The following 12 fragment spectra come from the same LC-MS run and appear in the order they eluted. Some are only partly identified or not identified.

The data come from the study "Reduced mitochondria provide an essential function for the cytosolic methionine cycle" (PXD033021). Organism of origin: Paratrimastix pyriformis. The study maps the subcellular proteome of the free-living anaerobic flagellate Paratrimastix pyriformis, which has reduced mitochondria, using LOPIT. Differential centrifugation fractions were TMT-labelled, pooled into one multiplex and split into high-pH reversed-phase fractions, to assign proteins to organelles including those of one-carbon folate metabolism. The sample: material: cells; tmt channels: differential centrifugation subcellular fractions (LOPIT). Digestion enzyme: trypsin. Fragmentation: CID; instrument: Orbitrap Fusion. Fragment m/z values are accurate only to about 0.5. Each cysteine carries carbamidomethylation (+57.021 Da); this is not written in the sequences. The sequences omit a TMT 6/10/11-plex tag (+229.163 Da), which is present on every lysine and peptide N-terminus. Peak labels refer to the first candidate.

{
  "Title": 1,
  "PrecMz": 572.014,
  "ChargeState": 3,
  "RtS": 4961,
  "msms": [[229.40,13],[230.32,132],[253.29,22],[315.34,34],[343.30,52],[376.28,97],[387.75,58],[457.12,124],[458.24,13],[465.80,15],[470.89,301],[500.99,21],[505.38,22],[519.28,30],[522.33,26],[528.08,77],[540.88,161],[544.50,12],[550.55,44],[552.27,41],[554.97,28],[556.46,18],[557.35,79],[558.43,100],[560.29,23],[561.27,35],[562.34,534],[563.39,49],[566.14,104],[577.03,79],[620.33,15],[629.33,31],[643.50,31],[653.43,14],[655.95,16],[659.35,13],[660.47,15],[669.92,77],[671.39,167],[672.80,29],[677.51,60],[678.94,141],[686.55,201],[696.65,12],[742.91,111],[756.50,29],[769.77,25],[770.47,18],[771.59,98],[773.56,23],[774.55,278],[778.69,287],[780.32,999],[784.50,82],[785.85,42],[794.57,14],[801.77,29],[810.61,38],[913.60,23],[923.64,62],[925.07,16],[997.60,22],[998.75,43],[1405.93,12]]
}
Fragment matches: 562.34 [y3], 470.89 [b6^2+], 774.55 [y5], 686.55 [y10^2+], 671.39 [b4], 566.14 [precursor-H2O^3+], 558.43 [b3], 376.28 [y1], 784.50 [b5], 577.03 [b8^2+], 669.92 [b10^2+], 923.64 [b6-NH3], 387.75 [y5^2+], 343.30 [b1], 563.39 [y3 13C], 315.34 [a1], 629.33 [y9^2+], 643.50 [a4], 519.28 [b7^2+], 522.33 [y7^2+], 505.38 [y2], 253.29 [y2^2+]
Match: INTLIRPDGQ[Deamidated]K, confident
Bonds covered: 10 of 10

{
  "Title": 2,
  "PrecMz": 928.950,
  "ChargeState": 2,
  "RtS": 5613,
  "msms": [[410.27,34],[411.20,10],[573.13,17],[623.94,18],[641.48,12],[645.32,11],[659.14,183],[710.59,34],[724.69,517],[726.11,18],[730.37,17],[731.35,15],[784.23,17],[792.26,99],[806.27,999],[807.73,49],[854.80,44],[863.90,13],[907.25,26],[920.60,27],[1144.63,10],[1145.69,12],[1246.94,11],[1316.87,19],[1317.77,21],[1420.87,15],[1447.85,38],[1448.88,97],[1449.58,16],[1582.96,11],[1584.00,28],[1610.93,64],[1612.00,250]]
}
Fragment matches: 806.27 [b12^2+], 724.69 [b11^2+], 659.14 [b10^2+], 1610.93 [b12], 854.80 [b13^2+], 1447.85 [b11], 410.27 [y3], 1316.87 [b10], 411.20 [y3 13C]
Match: CALRPTSETAMYPM, probable
Bonds covered: 4 of 13

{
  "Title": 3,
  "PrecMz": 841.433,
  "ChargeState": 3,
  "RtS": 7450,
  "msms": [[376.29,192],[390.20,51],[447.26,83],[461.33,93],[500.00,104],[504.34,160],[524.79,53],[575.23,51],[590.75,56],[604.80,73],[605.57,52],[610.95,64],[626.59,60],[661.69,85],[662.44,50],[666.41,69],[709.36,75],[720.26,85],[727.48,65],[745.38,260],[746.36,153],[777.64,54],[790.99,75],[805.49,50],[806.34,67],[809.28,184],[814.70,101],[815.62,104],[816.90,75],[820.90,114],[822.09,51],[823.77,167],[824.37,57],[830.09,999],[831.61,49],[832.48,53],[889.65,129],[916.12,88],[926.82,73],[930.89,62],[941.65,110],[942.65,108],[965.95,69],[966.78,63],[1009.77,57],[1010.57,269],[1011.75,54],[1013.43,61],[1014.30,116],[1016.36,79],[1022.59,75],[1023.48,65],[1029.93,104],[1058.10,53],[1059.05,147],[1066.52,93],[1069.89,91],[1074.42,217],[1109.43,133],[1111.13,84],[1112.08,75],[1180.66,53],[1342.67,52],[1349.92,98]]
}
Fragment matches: 745.38 [b5], 1074.42 [b19^2+], 376.29 [y1], 809.28 [b13^2+], 504.34 [y3], 746.36 [b5 13C], 889.65 [y15^2+], 941.65 [b7], 500.00 [b8^2+], 1066.52 [y8], 447.26 [y2], 590.75 [y9^2+], 1180.66 [y9], 1342.67 [b11], 575.23 [b3]
Match: ITMGLPVGACINCADN[Deamidated]TGAK, probable; or ITMGLPVGACIN[Deamidated]CADNTGAK, unlikely
The site of the modification is ambiguous.
Bonds covered: 10 of 19

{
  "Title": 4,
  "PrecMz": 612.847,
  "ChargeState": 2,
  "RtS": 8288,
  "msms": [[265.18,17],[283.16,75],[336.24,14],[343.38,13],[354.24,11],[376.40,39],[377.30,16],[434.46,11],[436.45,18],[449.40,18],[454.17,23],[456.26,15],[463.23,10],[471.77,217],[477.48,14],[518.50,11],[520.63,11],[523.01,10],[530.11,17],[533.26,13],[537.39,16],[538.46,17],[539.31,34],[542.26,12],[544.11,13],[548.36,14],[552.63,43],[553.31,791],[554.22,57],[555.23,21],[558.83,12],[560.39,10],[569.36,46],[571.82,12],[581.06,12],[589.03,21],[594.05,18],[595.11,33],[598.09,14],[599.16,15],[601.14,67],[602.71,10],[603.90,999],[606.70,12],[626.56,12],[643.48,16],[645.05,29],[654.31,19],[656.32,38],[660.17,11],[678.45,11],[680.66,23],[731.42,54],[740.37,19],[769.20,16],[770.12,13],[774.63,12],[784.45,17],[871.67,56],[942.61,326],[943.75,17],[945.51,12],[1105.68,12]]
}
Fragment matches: 603.90 [precursor-H2O^2+], 942.61 [b8], 471.77 [b8^2+], 283.16 [y2], 871.67 [b7], 569.36 [b3], 656.32 [y7], 943.75 [b8 13C]
Match: LLIGGGMAYT, confident
Bonds covered: 3 of 9

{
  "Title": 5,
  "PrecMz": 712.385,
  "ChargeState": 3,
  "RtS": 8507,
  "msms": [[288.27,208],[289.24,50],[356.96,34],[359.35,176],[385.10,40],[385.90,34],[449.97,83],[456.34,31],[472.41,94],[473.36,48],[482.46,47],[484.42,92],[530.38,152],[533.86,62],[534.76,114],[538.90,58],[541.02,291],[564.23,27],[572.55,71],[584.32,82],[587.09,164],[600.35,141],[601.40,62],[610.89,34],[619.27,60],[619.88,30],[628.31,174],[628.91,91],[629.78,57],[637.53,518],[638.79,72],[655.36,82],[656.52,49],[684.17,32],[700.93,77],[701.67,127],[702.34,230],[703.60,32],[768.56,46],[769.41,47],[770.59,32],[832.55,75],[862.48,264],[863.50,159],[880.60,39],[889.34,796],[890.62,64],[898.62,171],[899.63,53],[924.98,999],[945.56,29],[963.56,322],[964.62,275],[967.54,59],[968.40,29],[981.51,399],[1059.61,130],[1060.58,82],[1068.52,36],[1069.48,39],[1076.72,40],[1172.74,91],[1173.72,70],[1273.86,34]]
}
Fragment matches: 889.34 [b14^2+], 637.53 [b10^2+], 981.51 [b16^2+], 963.56 [y8], 862.48 [y7], 288.27 [y2], 359.35 [y3], 628.31 [b10-H2O^2+], 587.09 [b9^2+], 863.50 [y7 13C], 600.35 [y5], 1059.61 [b8], 472.41 [y4], 1172.74 [b9], 1060.58 [b8 13C], 832.55 [b13^2+], 1173.72 [b9 13C], 601.40 [y5 13C], 538.90 [y9^2+], 656.52 [b4], 482.46 [y8^2+], 768.56 [b12^2+], 1076.72 [y9], 1273.86 [b10], 456.34 [b2], 945.56 [y8-H2O]
Match: IIQ[Deamidated]AGGECITFDQLALR, possible

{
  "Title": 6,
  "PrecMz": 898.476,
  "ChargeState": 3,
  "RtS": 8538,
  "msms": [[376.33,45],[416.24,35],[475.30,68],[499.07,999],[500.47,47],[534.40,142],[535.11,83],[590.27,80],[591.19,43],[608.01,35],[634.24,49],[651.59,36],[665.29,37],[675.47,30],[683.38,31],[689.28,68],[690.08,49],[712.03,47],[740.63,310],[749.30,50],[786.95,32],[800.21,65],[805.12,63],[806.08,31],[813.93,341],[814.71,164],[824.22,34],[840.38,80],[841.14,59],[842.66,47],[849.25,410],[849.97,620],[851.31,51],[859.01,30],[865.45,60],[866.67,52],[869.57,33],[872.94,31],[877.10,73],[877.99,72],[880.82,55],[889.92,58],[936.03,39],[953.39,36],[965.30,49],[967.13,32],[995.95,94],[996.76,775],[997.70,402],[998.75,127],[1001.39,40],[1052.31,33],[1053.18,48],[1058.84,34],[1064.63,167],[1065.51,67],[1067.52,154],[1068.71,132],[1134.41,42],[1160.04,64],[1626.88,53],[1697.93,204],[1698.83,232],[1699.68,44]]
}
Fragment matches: 499.07 [y7^2+], 996.76 [y7], 849.25 [b15^2+], 997.70 [y7 13C], 813.93 [b14^2+], 740.63 [b13^2+], 1698.83 [b15 13C], 1697.93 [b15], 1064.63 [b8], 1067.52 [y8], 534.40 [y8^2+], 1068.71 [y8 13C], 535.11 [a3], 840.38 [b15-H2O^2+], 590.27 [y3], 475.30 [y2], 689.28 [y4], 1065.51 [b8 13C], 1626.88 [b14], 749.30 [b5], 965.30 [b7], 712.03 [b12^2+], 376.33 [y1], 608.01 [y9^2+], 786.95 [y13^2+], 683.38 [b11^2+]
Match: YGIDATN[Deamidated]VGDEGGFAPPIVDVK, probable
Bonds covered: 13 of 21

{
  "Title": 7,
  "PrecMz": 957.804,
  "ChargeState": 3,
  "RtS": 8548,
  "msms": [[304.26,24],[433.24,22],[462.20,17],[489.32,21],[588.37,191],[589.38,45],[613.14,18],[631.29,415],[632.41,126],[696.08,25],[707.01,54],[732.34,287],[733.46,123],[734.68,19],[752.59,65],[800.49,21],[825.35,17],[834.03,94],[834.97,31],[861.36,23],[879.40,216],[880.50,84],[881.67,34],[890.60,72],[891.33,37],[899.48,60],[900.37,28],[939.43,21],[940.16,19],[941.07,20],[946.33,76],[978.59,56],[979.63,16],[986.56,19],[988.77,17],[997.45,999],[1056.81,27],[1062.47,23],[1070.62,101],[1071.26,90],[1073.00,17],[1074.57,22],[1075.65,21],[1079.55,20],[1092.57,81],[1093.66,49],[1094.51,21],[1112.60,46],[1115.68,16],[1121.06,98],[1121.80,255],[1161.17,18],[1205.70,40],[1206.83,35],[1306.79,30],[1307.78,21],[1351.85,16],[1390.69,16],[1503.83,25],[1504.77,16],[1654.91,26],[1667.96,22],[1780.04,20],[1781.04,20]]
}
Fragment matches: 997.45 [b16^2+], 631.29 [y5], 732.34 [y6], 879.40 [y7], 588.37 [b4], 632.41 [y5 13C], 733.46 [y6 13C], 1070.62 [b17^2+], 1121.06 [b18^2+], 834.03 [b13^2+], 880.50 [y7 13C], 1092.57 [y9], 890.60 [b14^2+], 752.59 [b12^2+], 899.48 [b7], 978.59 [y8], 1093.66 [y9 13C], 589.38 [b4 13C], 1205.70 [y10], 1206.83 [y10 13C], 900.37 [b7 13C], 1503.83 [b12], 696.08 [b11^2+], 304.26 [y2], 861.36 [y7-H2O], 433.24 [y3], 1074.57 [y9-H2O], 800.49 [b6], 489.32 [b3], 986.56 [b8], 979.63 [y8 13C], 1504.77 [b12 13C], 1390.69 [b11]
Match: SATVPDVSEDCLYLNVFTPTEER, confident
Bonds covered: 15 of 22

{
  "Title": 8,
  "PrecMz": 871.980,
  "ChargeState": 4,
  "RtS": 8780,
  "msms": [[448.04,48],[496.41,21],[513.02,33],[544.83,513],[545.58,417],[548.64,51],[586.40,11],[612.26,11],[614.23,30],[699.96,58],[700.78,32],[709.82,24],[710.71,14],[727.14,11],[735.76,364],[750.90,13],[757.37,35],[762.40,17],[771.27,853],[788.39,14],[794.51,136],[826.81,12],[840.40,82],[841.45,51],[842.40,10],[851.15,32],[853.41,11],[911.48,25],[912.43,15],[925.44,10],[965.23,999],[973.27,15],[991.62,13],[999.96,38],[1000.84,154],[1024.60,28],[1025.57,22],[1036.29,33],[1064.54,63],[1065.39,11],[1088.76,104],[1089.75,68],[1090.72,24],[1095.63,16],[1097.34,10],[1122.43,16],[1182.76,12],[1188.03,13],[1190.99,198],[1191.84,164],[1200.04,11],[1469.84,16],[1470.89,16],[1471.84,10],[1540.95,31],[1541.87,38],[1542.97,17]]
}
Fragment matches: 771.27 [b14^2+], 544.83 [y8^2+], 735.76 [b13^2+], 1088.76 [y8], 1089.75 [y8 13C], 448.04 [y6^2+], 1541.87 [b14 13C], 757.37 [b5], 1540.95 [b14], 1024.60 [b8], 1025.57 [b8 13C], 496.41 [y7^2+]
Match: VVEEAPAVAMDGAAPM[Oxidation]PLGSSGLPPPPNPIK as its M+1 isotope, probable
Bonds covered: 7 of 30

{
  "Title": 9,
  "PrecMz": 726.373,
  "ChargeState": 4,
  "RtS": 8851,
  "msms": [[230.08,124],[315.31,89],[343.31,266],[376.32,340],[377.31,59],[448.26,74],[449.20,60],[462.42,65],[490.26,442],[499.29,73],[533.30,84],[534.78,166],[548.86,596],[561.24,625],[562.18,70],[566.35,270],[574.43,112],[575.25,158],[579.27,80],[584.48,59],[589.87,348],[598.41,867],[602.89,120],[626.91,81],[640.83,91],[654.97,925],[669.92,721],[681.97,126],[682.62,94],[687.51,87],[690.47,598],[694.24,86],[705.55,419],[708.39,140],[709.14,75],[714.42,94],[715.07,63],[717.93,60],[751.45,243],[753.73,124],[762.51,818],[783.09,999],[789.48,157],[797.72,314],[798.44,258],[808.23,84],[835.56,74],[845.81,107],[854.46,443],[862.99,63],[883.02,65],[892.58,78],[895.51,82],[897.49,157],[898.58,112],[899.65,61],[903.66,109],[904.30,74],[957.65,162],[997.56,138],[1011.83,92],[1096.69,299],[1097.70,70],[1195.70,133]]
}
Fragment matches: 783.09 [b13^2+], 654.97 [b10^2+], 598.41 [b9^2+], 762.51 [y11^2+], 669.92 [y9^2+], 561.24 [y7^2+], 690.47 [b11^2+], 854.46 [y13^2+], 705.55 [y10^2+], 589.87 [y8^2+], 376.32 [y1], 797.72 [y12^2+], 1096.69 [b8], 566.35 [y2], 751.45 [y4], 708.39 [a4], 997.56 [b7], 1195.70 [b9], 694.24 [y3], 579.27 [a3], 904.30 [y14^2+], 499.29 [b7^2+], 1097.70 [b8 13C], 862.99 [b14^2+], 377.31 [y1 13C]
Match: EFTEFGGVVLANACGPCIGQW[Trp->Kynurenin]K, probable
Bonds covered: 13 of 21

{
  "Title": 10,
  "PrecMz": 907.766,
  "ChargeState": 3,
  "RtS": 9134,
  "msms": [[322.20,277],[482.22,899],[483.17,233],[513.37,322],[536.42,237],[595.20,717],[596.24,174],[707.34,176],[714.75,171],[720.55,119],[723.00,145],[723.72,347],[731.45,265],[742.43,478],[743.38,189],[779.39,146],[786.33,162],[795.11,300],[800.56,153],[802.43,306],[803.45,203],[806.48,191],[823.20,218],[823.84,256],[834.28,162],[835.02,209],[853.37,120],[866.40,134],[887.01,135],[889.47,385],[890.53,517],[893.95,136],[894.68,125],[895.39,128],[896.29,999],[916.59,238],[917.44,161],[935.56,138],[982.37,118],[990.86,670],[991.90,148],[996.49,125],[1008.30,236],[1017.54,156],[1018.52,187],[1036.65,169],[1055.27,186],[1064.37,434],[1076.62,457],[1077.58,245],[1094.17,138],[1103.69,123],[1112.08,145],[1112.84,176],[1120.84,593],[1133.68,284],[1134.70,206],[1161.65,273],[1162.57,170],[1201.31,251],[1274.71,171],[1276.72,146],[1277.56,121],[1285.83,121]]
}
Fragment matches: 482.22 [y3], 595.20 [y4], 990.86 [b17^2+], 1120.84 [b19^2+], 742.43 [y5], 1076.62 [b8], 1064.37 [b18^2+], 889.47 [y6], 723.72 [b12^2+], 513.37 [b3], 802.43 [b6], 795.11 [y13^2+], 1133.68 [b9], 322.20 [y2], 1161.65 [y9 or y20^2+], 731.45 [b5], 1077.58 [b8 13C], 916.59 [b7], 483.17 [y3 13C], 1134.70 [b9 13C], 803.45 [b6 13C], 743.38 [y5 13C], 596.24 [y4 13C], 917.44 [b7 13C], 1017.54 [y7], 800.56 [b14-H2O^2+], 1276.72 [y10], 1277.56 [y10 13C], 853.37 [b15^2+]
Match: GILSMANCGPNTN[Deamidated]GSQFFLCFR, likely; or GILSMANCGPNTNGSQ[Deamidated]FFLCFR, unlikely
The site of the modification is ambiguous.

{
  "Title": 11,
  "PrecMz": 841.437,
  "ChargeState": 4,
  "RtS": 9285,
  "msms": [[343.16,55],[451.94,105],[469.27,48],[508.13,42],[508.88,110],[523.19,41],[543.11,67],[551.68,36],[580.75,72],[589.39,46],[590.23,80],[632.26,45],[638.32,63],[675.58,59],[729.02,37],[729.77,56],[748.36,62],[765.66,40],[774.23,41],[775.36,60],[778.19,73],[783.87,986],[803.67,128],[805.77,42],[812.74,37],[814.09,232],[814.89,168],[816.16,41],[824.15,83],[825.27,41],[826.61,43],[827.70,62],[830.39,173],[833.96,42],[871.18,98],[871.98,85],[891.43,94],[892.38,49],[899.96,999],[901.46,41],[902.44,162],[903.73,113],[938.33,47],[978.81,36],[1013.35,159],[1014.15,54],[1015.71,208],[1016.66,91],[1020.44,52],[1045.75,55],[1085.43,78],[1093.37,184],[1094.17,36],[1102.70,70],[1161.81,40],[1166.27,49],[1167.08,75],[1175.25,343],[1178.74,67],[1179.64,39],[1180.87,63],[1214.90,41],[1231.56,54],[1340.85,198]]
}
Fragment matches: 783.87 [y19^3+ or b11^2+], 814.09 [y13^2+], 1015.71 [b7], 1340.85 [b21^2+], 1093.37 [y18^2+ or b17-H2O^2+], 902.44 [b6], 1013.35 [y17^2+], 803.67 [b5], 451.94 [b6^2+], 871.18 [y14^2+], 1016.66 [b7 13C], 590.23 [b8^2+], 1178.74 [b8], 469.27 [y3], 1179.64 [b8 13C]
Match: LPFSEVIYCNIGNPQQLN[Deamidated]QHPITFFR, possible; or LPFSEVIYCNIGNPQ[Deamidated]QLNQHPITFFR, unlikely; or LPFSEVIYCNIGNPQQ[Deamidated]LNQHPITFFR, unlikely; or LPFSEVIYCNIGNPQQLNQ[Deamidated]HPITFFR, unlikely
The site of the modification is ambiguous.

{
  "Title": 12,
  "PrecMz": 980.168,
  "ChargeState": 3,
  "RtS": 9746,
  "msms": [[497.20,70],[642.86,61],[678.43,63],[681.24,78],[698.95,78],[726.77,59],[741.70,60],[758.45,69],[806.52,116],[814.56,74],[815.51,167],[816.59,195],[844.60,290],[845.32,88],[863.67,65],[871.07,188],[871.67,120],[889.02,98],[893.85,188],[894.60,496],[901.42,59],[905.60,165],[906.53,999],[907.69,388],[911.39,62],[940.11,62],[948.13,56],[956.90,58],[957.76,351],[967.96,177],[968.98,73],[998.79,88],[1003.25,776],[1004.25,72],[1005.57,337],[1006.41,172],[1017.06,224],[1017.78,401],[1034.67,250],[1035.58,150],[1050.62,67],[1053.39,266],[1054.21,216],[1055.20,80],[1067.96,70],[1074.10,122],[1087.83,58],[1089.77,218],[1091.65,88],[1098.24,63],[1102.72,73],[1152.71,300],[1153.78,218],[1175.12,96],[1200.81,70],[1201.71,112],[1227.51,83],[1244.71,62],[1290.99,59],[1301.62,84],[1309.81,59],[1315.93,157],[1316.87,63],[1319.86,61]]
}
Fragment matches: 906.53 [y8], 1017.78 [y19^2+], 907.69 [y8 13C], 1005.57 [y9], 1152.71 [y10], 844.60 [b14^2+], 1034.67 [b7], 1017.06 [b17^2+], 1153.78 [y10 13C], 967.96 [b16^2+], 1006.41 [y9 13C], 905.60 [b6], 1035.58 [b7 13C], 806.52 [b5], 1244.71 [b9]
Match: VCGFLVEPIQ[Deamidated]GEAGVFVPDDGYLAR, likely